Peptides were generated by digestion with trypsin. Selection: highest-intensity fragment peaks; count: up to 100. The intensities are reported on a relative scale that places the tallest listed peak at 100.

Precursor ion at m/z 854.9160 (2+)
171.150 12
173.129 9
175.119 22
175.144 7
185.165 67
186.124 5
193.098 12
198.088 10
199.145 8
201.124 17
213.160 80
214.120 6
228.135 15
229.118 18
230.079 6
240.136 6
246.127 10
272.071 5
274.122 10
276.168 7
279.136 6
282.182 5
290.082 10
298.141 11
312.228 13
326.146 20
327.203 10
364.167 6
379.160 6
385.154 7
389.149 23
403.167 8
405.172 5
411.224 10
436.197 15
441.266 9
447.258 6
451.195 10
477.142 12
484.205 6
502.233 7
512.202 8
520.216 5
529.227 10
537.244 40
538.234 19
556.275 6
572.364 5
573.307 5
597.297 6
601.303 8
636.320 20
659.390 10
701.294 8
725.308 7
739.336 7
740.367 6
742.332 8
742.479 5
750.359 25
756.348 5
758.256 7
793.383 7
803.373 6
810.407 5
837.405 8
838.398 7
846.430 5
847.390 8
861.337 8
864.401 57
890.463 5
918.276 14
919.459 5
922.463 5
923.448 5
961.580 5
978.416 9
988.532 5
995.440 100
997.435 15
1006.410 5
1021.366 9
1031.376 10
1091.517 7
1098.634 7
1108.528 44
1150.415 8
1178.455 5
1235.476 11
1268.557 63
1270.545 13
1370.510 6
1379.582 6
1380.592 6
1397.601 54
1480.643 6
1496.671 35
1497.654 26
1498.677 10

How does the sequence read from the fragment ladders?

Taking the precursor at m/z 854.9160 with its charge of 2+, we get a neutral mass of 1707.817 Da.

y series, reading in from the C-terminus, initial value water plus a proton (19.018):
y1 175.119: +156.101 = R
y2 276.168: +101.049 = T
y3 436.197: +160.029 = C(+57.02)
y4 537.244: +101.047 = T
y5 636.320: +99.076 = V
y6 750.359: +114.039 = N
y7 864.401: +114.042 = N
y8 995.440: +131.039 = M
y9 1108.528: +113.088 = L/I
y10 1268.557: +160.029 = C(+57.02)
y11 1397.601: +129.044 = E
y12 1496.671: +99.070 = V
Mass difference, last y ion to MH+: 212.15 = a gap, perhaps L/I + V

b series | from N-terminus | start H+ (1.007):
b2 213.160: +212.153 = a gap, perhaps L/I + V
b3 312.228: +99.068 = V
b4 441.266: +129.038 = E
b5 601.303: +160.037 = C(+57.02)

From these steps alone: <212.153>VEC[+57.0215]LMNNVTC[+57.0215]TR. I and L are not distinguished.

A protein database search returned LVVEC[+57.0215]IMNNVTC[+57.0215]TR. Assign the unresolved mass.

212.153 = LV (calculated 212.152)
Total: 1707.811 Da calculated, 1707.817 Da from the precursor.

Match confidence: high
Peak annotations: y1 = 175.119, y2 = 276.168, y3 = 436.197, y4 = 537.244, y5 = 636.320, y6 = 750.359, y7 = 864.401, y8 = 995.440, y9 = 1108.528, y10 = 1268.557, y11 = 1397.601, y12 = 1496.671, b2 = 213.160, b3 = 312.228, b4 = 441.266, b5 = 601.303, y4-NH3 = 520.216, y8-NH3 = 978.416, y11-H2O = 1379.582, a2 = 185.165, a5 = 573.307, internal VV-CO = 171.150, internal VT-CO = 173.129, internal NV-CO = 186.124, internal VV = 199.145, internal VT = 201.124, internal NV = 214.120, internal VE = 229.118, internal C[+57.0215]I-CO = 246.127, internal EC[+57.0215]-H2O = 272.071, internal C[+57.0215]I = 274.122, internal EC[+57.0215] = 290.082, internal EC[+57.0215]I-H2O = 385.154, internal VEC[+57.0215] = 389.149, internal EC[+57.0215]I = 403.167, internal VEC[+57.0215]I = 502.233, y11-H2O 13C = 1380.592